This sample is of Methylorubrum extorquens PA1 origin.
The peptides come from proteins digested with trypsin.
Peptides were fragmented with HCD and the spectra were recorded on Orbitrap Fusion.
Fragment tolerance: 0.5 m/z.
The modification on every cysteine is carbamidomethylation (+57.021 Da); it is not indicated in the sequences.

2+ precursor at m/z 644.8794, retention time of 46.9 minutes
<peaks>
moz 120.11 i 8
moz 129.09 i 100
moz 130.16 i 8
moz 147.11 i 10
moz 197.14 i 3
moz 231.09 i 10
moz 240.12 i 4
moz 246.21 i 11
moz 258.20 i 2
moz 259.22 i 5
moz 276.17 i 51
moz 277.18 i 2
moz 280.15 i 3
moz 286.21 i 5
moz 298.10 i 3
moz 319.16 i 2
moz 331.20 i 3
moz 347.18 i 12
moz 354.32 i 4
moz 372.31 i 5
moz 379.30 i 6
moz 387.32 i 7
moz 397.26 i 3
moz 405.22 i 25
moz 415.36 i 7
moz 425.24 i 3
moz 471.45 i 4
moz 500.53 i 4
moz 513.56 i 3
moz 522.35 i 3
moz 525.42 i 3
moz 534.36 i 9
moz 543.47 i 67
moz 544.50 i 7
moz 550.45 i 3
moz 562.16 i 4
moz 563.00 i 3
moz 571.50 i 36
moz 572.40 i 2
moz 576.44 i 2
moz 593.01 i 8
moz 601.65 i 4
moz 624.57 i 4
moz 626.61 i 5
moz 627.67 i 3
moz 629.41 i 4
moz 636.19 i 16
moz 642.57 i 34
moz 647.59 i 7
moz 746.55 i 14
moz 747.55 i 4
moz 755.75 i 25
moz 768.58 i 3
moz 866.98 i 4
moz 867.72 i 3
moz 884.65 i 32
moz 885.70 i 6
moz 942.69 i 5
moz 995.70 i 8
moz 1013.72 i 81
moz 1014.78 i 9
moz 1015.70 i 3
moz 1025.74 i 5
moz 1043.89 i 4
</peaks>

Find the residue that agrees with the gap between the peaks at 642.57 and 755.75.
Between the peaks lies a gap of 113.18, matching leucine or isoleucine (L/I), for which the residue mass is 113.08.

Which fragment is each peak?
147.11: y1+
246.21: y2+
347.18: y3+
543.47: y5+
642.57: y6+
755.75: y7+
884.65: y8+
1013.72: y9+
571.50: y10++
276.17: b2+
405.22: b3+
534.36: b4+
647.59: b5+
746.55: b6+
942.69: b8+
129.09: y1-H2O+
525.42: y5-H2O+
624.57: y6-H2O+
867.72: y8-NH3+
995.70: y9-H2O+
258.20: b2-H2O+
259.22: b2-NH3+
387.32: b3-H2O+
629.41: b5-H2O+
1025.74: b9-H2O+
636.19: precursor-H2O++
544.50: y5+ isotope
747.55: b6+ isotope
885.70: y8+ isotope
1014.78: y9+ isotope

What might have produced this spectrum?
1. FKEEIVPVTVK | very strong